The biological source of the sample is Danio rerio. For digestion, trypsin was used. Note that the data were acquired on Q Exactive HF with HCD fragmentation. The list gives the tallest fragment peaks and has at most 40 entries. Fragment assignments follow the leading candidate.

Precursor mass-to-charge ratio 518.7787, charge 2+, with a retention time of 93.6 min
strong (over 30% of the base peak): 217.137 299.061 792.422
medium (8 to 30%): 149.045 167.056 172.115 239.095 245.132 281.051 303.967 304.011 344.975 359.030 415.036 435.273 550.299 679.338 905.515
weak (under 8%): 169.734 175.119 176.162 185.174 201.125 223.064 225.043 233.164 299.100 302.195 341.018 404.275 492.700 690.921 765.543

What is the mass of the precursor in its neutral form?
Take the m/z, subtract 1.00728, multiply what remains by 2, and you get 1035.543 Da.

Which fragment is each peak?
y1 (175.12) | y3 (435.27) | y4 (550.30) | y5 (679.34) | y6 (792.42) | y7 (905.52) | b2 (245.13) | a2 (217.14)

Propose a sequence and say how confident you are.
MLLEDFIR
Reliability: 99%

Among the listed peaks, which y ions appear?
y1, y3, y4, y5, y6 and y7.

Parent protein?
IQ motif and SEC7 domain-containing protein 3 (iqsec3a, A0A8M3ART2), residues 897 to 904 (shared; other genes: 1).